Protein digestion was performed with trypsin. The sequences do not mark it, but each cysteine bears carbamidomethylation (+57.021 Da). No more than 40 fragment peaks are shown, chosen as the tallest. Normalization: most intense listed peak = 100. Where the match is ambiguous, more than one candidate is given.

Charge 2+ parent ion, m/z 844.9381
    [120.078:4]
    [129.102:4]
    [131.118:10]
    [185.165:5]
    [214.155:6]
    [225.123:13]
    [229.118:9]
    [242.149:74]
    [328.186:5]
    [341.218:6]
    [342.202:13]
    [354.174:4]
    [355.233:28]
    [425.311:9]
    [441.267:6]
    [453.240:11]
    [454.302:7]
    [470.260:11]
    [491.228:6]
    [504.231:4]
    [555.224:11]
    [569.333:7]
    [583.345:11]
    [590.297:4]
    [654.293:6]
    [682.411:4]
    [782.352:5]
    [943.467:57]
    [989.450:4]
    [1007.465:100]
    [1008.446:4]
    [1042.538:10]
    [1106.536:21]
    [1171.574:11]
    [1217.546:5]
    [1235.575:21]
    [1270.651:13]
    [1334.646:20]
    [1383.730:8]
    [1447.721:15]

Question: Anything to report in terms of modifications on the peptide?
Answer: Yes. The peptide carries the following: oxidation on M12.

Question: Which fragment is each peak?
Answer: 555.224 = y4 | 654.293 = y5 +V | 782.352 = y6 +Q | 1007.465 = y8 +PQ | 504.231 = y8++ | 1106.536 = y9 +V | 1235.575 = y10 +E | 1334.646 = y11 +V | 1447.721 = y12 +I | 242.149 = b2 +IQ | 355.233 = b3 +I | 454.302 = b4 +V | 583.345 = b5 +E | 682.411 = b6 +V | 129.102 = y1-H2O | 491.228 = y4-CH4SO | 590.297 = y5-CH4SO | 943.467 = y8-CH4SO | 989.450 = y8-H2O | 1042.538 = y9-CH4SO | 1171.574 = y10-CH4SO | 1270.651 = y11-CH4SO | 1383.730 = y12-CH4SO | 225.123 = b2-NH3 | 214.155 = a2 | 229.118 = internal VE | 328.186 = internal VEV | 341.218 = internal QIV | 342.202 = internal IVE | 354.174 = internal PQQ | 441.267 = internal IVEV | 470.260 = internal QIVE

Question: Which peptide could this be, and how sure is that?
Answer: IQIVEVPQQVCM[+15.9949]TK
Certainty: 0.99

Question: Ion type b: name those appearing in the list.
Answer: b2, b3, b4, b5 and b6.

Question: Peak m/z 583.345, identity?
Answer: You are looking at b5 at m/z 583.345, which corresponds to the first 5 residues (IQIVE), charge 1+.

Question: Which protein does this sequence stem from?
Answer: Band 7 domain-containing protein (SMACR_08263, A0A8S8ZQP6), residues 139 to 152.

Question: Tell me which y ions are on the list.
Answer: y4, y5, y6, y8, y9, y10, y11 and y12.